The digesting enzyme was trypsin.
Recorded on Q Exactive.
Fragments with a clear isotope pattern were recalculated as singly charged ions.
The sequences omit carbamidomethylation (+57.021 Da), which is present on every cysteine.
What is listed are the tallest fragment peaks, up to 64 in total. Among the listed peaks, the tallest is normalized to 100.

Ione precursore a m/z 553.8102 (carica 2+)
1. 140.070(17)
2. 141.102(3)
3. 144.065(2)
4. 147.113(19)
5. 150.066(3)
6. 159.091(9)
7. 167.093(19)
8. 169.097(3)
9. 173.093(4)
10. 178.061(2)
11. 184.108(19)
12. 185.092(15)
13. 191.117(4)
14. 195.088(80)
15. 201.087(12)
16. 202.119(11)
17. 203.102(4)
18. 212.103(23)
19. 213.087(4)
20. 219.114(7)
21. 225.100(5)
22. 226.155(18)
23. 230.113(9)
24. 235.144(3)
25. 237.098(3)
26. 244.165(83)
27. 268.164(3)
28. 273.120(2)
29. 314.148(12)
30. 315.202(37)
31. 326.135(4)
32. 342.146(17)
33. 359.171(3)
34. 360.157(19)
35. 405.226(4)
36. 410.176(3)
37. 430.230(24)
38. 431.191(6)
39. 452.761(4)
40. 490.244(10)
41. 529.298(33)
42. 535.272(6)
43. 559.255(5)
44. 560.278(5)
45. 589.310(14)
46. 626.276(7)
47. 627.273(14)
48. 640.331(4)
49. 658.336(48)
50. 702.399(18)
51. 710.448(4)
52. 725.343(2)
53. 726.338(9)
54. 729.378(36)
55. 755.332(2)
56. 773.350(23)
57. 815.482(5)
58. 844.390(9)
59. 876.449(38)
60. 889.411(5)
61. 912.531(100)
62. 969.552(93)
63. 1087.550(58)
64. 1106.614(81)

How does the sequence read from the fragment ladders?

For the precursor at m/z 553.8102 in charge state 2+, the neutral mass is 1105.606 Da.

y series, read from the C-terminus, beginning at water plus a proton (19.018):
y2 203.102: +184.084 = a gap that may be P + S (this step gives no order)
y4 490.244: +287.142 = a gap that may be M + R, or T + W (this step gives no order)
y5 589.310: +99.066 = V
y6 702.399: +113.089 = L/I
y7 815.482: +113.083 = L/I
y8 912.531: +97.049 = P
y9 969.552: +57.021 = G
The last y ion falls 137.06 short of MH+, which corresponds to H

The b-ion series, read from the N-terminus, with a start of 1.007 (one proton):
b2 195.088: +194.081 = a gap that may be G + H (this step gives no order)
b4 405.226: +210.138 = a gap that may be L/I + P (this step gives no order)

That gives HGPLLV[287.142 Da][184.084 Da]; these steps do not settle the rest. Leu and Ile weigh the same, so both are written L.

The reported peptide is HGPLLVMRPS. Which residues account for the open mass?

287.142 Da is MR, whose residues add up to 287.142.
184.084 Da is PS, whose residues add up to 184.085.
Its calculated mass is 1105.607 Da, and the precursor gives 1105.606.

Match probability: 99%
Peak identities:
167.093,a2
185.092,y2-H2O
195.088,b2
203.102,y2
268.164,internal-GPL
405.226,b4
452.761,b8++
490.244,y4
589.310,y5
702.399,y6
815.482,y7
912.531,y8
969.552,y9
1106.614,precursor